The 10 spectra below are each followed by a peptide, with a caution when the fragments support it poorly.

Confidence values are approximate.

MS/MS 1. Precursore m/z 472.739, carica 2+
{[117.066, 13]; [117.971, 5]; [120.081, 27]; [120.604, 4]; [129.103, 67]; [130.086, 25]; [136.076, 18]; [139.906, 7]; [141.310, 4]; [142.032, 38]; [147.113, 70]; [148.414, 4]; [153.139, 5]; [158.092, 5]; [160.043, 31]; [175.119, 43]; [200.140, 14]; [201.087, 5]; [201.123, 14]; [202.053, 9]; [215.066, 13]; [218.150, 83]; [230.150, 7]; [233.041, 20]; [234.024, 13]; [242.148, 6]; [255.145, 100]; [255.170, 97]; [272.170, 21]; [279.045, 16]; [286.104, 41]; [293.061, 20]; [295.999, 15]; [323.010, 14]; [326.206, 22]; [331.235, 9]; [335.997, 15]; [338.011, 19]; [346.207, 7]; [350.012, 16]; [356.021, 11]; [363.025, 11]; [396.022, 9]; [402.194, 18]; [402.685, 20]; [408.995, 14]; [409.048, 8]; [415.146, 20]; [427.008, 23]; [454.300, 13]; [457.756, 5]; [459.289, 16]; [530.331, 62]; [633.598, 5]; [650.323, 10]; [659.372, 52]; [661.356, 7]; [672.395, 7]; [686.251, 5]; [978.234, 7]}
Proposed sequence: [Formyl]-ADAEALQAK
Match probability: 0.90
Intensity explained: 38%
Peak annotations: 147.113 is y1 | 218.150 is y2 | 346.207 is y3 | 459.289 is y4 | 230.150 is y4++ | 530.331 is y5 | 659.372 is y6 | 215.066 is b2 | 286.104 is b3 | 415.146 is b4 | 129.103 is y1-H2O | 130.086 is y1-NH3 | 200.140 is y2-H2O | 201.123 is y2-NH3

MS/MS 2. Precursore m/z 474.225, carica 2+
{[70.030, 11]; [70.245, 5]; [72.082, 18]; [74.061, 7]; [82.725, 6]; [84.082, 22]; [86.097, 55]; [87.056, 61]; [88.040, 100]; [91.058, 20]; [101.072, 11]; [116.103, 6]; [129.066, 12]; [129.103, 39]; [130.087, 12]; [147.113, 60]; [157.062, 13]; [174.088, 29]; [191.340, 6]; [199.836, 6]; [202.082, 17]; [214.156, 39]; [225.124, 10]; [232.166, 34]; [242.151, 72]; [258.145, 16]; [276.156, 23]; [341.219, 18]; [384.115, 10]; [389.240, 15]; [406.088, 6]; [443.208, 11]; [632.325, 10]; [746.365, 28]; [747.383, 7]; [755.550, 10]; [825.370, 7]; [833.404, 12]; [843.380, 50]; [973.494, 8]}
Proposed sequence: NSND[Carbamidomethyl]ALEK
Match probability: 0.75
Peak annotations: 147.113 is y1 | 276.156 is y2 | 389.240 is y3 | 632.325 is y5 | 746.365 is y6 | 833.404 is y7 | 202.082 is b2 | 129.103 is y1-H2O | 130.087 is y1-NH3 | 258.145 is y2-H2O | 87.056 is a1 | 174.088 is a2 | 84.082 is K-NH3 immonium | 86.097 is L/I immonium

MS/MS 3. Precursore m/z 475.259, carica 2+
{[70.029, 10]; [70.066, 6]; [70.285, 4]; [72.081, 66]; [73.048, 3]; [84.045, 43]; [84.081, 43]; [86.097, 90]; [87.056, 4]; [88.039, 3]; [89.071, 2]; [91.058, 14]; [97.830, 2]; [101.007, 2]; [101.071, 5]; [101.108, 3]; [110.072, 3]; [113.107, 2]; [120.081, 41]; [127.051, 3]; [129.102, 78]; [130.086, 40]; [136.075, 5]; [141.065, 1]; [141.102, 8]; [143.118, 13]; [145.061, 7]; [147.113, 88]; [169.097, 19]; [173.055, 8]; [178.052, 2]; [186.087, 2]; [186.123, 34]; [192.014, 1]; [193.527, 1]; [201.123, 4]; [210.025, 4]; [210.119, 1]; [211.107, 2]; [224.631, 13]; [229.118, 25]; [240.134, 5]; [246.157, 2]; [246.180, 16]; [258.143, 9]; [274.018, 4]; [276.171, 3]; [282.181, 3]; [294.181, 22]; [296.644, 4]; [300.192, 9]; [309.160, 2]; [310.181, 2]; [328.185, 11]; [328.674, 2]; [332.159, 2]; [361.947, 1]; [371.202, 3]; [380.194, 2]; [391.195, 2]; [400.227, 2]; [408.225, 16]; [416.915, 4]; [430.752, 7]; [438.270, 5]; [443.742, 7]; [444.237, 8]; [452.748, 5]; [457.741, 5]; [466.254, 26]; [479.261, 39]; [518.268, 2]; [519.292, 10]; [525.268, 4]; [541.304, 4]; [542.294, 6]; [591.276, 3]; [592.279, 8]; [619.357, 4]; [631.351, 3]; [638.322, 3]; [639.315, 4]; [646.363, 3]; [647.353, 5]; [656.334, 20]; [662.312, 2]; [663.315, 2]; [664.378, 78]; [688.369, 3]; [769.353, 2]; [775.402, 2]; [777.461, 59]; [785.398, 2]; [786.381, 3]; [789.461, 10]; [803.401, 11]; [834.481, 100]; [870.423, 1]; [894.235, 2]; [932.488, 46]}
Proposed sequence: no reliable match

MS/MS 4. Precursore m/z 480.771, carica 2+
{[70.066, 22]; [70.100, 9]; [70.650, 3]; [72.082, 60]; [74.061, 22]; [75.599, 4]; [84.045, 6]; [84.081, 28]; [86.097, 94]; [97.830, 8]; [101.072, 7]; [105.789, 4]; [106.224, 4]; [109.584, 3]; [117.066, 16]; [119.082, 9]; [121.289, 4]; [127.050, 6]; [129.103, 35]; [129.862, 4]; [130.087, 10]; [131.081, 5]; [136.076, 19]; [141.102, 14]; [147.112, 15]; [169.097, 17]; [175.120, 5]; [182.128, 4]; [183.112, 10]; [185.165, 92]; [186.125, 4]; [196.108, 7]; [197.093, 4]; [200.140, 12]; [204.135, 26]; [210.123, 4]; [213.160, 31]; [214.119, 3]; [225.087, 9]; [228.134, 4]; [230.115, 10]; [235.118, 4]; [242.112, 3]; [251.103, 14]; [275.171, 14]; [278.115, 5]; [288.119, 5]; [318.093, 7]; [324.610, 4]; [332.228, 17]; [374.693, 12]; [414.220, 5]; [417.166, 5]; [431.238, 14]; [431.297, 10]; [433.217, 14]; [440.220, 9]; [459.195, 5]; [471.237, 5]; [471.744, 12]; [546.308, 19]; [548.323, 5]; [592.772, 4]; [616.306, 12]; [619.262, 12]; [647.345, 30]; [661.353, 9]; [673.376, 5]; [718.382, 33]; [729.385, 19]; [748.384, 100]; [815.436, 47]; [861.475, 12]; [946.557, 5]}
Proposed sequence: VLSDDVK[Carbamidomethyl]K
Match probability: 0.75
Peak annotations: 147.112 is y1 | 332.228 is y2 | 431.297 is y3 | 661.353 is y5 | 748.384 is y6 | 374.693 is y6++ | 861.475 is y7 | 431.238 is y7++ | 213.160 is b2 | 129.103 is y1-H2O | 130.087 is y1-NH3 | 185.165 is a2 | 318.093 is internal-SDD | 72.082 is V immonium | 84.081 is K-NH3 immonium | 86.097 is L/I immonium

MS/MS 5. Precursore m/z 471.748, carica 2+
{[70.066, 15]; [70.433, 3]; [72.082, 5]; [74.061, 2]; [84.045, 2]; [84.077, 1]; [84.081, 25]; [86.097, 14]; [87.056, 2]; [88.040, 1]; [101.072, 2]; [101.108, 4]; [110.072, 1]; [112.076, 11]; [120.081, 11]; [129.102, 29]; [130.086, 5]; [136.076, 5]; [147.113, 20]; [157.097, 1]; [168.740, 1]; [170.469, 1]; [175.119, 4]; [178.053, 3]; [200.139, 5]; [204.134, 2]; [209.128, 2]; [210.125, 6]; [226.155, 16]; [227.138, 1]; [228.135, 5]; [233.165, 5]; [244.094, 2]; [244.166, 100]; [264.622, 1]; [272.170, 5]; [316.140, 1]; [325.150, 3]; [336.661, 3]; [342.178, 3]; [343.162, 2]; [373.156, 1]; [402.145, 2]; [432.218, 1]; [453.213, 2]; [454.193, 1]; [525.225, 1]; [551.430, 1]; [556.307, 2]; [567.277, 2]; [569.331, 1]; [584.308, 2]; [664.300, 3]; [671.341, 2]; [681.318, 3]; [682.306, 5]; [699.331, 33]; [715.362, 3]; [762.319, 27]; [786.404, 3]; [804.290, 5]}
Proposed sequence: [Formyl]-KANELDPK
Match probability: 0.90
Intensity explained: 73%
Peak annotations: 147.113 is y1 | 244.166 is y2 | 715.362 is y6 | 786.404 is y7 | 157.097 is b1 | 228.135 is b2 | 342.178 is b3 | 584.308 is b5 | 699.331 is b6 | 130.086 is y1-NH3 | 226.155 is y2-H2O | 227.138 is y2-NH3 | 210.125 is b2-H2O | 325.150 is b3-NH3 | 453.213 is b4-H2O | 454.193 is b4-NH3 | 567.277 is b5-NH3 | 681.318 is b6-H2O | 682.306 is b6-NH3 | 129.102 is a1 | 200.139 is a2 | 556.307 is a5 | 671.341 is a6 | 244.094 is internal-NE | 70.066 is P immonium | 84.045 is E-H2O immonium | 84.081 is K-NH3 immonium | 86.097 is L/I immonium | 87.056 is N immonium | 88.040 is D immonium | 101.108 is K immonium

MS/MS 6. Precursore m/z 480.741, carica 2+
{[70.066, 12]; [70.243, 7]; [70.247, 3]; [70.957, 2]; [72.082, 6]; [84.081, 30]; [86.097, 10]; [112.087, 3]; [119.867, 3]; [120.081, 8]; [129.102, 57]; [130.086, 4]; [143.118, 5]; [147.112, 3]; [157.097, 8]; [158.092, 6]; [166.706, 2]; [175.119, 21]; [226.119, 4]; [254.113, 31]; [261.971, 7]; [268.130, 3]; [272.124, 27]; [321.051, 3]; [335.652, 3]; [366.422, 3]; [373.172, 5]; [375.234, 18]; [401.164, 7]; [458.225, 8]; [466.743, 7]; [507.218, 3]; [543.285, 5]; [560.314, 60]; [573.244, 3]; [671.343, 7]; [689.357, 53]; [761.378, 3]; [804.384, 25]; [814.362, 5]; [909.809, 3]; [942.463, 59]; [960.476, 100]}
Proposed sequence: [Formyl]-KDEGQSIR
Match probability: 0.80
Runners-up: K[Formyl]DEGQSIR (prob. 0.10)
The fragments leave the site open.
Peak annotations (best match): 175.119 is y1 | 375.234 is y3 | 560.314 is y5 | 689.357 is y6 | 804.384 is y7 | 157.097 is b1 | 272.124 is b2 | 401.164 is b3 | 158.092 is y1-NH3 | 543.285 is y5-NH3 | 671.343 is y6-H2O | 254.113 is b2-H2O | 129.102 is a1 | 373.172 is a3 | 960.476 is parent | 84.081 is K-NH3 immonium | 86.097 is L/I immonium | 112.087 is R-NH3 immonium

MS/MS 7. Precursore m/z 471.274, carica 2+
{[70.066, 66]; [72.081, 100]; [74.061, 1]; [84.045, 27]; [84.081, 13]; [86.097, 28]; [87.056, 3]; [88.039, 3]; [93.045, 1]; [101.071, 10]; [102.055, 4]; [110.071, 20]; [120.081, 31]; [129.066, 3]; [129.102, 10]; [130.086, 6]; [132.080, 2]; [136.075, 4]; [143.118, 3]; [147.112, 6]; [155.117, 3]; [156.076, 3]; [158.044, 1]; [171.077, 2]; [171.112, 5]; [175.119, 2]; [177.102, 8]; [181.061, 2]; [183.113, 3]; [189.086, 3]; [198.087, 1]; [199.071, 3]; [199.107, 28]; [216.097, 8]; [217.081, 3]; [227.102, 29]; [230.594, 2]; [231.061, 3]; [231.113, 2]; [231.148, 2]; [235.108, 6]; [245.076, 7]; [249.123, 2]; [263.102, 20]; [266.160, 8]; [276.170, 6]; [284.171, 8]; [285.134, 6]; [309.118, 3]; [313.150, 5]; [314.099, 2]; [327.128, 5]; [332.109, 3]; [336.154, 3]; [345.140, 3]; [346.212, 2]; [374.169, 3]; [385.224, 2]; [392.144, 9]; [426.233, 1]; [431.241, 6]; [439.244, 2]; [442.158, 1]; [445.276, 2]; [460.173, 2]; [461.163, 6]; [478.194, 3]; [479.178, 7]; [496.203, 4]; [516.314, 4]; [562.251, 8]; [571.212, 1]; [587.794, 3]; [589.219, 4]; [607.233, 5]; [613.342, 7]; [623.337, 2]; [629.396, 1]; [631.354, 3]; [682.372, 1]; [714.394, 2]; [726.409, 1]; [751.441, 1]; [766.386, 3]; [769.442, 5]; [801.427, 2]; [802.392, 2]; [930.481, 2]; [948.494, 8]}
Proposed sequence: [Formyl]-GLNLAVAQK
Match probability: 0.70
Peak annotations: 147.112 is y1 | 346.212 is y3 | 445.276 is y4 | 516.314 is y5 | 629.396 is y6 | 199.107 is b2 | 313.150 is b3 | 426.233 is b4 | 129.102 is y1-H2O | 130.086 is y1-NH3 | 726.409 is y7-NH3 | 171.112 is a2 | 72.081 is V immonium | 84.045 is Q-NH3 immonium | 84.081 is K-NH3 immonium | 86.097 is L/I immonium | 87.056 is N immonium | 101.071 is Q immonium

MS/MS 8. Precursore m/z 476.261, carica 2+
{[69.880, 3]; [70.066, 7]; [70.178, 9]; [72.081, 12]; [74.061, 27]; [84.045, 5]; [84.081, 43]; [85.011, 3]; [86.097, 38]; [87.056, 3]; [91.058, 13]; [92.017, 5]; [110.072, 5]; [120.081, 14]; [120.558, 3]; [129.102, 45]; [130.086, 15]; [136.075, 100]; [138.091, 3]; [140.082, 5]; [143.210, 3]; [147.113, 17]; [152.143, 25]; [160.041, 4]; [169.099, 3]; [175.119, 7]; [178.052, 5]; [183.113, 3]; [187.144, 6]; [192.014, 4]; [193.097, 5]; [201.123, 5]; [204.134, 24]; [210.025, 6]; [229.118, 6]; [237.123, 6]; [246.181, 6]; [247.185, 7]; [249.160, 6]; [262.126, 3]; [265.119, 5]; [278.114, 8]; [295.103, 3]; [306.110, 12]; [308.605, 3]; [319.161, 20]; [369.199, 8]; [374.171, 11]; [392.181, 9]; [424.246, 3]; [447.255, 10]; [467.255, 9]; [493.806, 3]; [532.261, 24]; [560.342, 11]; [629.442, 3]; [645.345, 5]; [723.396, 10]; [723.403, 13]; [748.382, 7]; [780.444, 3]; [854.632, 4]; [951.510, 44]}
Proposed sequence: [Formyl]-VTYIKDGK
Match probability: 0.85
Intensity explained: 65%
Peak annotations: 147.113 is y1 | 204.134 is y2 | 319.161 is y3 | 447.255 is y4 | 560.342 is y5 | 723.403 is y6 | 229.118 is b2 | 392.181 is b3 | 748.382 is b6 | 129.102 is y1-H2O | 130.086 is y1-NH3 | 374.171 is b3-H2O | 201.123 is a2 | 467.255 is parent-H2O++ | 951.510 is parent | 237.123 is internal-TY-CO | 265.119 is internal-TY | 72.081 is V immonium | 74.061 is T immonium | 84.081 is K-NH3 immonium | 86.097 is L/I immonium | 136.075 is Y immonium

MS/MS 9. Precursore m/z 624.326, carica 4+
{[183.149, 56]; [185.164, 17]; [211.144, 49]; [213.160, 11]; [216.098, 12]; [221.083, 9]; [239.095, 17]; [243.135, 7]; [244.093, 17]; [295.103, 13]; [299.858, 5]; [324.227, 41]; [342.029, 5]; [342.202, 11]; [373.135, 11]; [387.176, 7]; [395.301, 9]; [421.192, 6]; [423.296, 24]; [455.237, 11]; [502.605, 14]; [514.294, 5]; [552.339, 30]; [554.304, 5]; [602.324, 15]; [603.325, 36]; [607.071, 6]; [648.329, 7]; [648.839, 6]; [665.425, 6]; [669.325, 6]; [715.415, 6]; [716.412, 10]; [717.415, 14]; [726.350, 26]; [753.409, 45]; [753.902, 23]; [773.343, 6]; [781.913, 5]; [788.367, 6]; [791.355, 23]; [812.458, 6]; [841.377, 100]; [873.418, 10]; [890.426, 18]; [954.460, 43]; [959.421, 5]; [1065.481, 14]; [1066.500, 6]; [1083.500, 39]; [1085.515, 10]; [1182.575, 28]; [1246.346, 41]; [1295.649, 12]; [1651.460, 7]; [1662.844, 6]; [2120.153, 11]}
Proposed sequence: GE[Carbamidomethyl]ELFTGVVPILVELDGDVNGHK
Match probability: 0.45
Runners-up: [Carbamidomethyl]-GEELFTGVVPILVELDGDVNGHK (prob. 0.25)
The fragments leave the site open.
Peak annotations (best match): 455.237 is y4 | 554.304 is y5 | 669.325 is y6 | 726.350 is y7 | 841.377 is y8 | 421.192 is y8++ | 954.460 is y9 | 1083.500 is y10 | 1182.575 is y11 | 1295.649 is y12 | 648.329 is y12++ | 753.409 is y14++ | 502.605 is y14+++ | 244.093 is b2 | 373.135 is b3 | 791.355 is b7 | 890.426 is b8 | 1065.481 is y10-H2O | 773.343 is b7-H2O | 216.098 is a2 | 183.149 is internal-PI-CO | 185.164 is internal-LV-CO | 211.144 is internal-PI | 213.160 is internal-LV | 243.135 is internal-EL | 324.227 is internal-PIL | 342.202 is internal-LVE | 423.296 is internal-VPIL | 552.339 is internal-PILVE | 665.425 is internal-PILVEL

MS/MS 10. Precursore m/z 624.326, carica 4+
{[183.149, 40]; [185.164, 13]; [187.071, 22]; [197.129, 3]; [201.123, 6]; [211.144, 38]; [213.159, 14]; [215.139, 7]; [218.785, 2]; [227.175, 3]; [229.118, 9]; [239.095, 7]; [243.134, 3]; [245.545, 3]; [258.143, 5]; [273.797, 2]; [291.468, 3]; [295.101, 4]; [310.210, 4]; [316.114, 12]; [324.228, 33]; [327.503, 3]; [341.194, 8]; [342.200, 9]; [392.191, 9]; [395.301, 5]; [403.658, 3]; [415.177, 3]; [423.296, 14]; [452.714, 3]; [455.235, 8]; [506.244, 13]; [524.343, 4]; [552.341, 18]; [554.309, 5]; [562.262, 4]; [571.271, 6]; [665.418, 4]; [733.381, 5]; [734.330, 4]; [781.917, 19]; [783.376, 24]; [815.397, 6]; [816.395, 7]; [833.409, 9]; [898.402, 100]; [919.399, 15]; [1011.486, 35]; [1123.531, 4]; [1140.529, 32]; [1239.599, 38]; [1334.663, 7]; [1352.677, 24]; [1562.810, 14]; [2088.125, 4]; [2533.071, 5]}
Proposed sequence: GEELFTGVVPILVELDGD[Carbamidomethyl]VNGHK
Match probability: 0.75
Peak annotations: 341.194 is y3 | 455.235 is y4 | 554.309 is y5 | 783.376 is y7 | 392.191 is y7++ | 898.402 is y8 | 1011.486 is y9 | 506.244 is y9++ | 1140.529 is y10 | 1239.599 is y11 | 1352.677 is y12 | 733.381 is y13++ | 1562.810 is y14 | 781.917 is y14++ | 187.071 is b2 | 316.114 is b3 | 734.330 is b7 | 833.409 is b8 | 562.262 is y10-NH3++ | 1334.663 is y12-H2O | 815.397 is b8-H2O | 183.149 is internal-PI-CO | 185.164 is internal-LV-CO | 197.129 is internal-VP | 201.123 is internal-VE-CO | 211.144 is internal-PI | 213.159 is internal-LV | 215.139 is internal-EL-CO | 227.175 is internal-IL | 229.118 is internal-VE | 243.134 is internal-EL | 258.143 is internal-TGV | 310.210 is internal-VPI | 324.228 is internal-PIL | 342.200 is internal-LVE | 423.296 is internal-VPIL | 552.341 is internal-PILVE

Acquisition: The sample was taken from Flavobacterium johnsoniae. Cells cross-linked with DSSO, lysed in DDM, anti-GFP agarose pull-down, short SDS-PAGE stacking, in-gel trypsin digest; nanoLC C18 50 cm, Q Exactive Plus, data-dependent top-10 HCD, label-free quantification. The sample was digested using trypsin. Acquired on Q Exactive Plus. Fragment peaks have been charge-reduced to 1+ wherever their charge could be determined.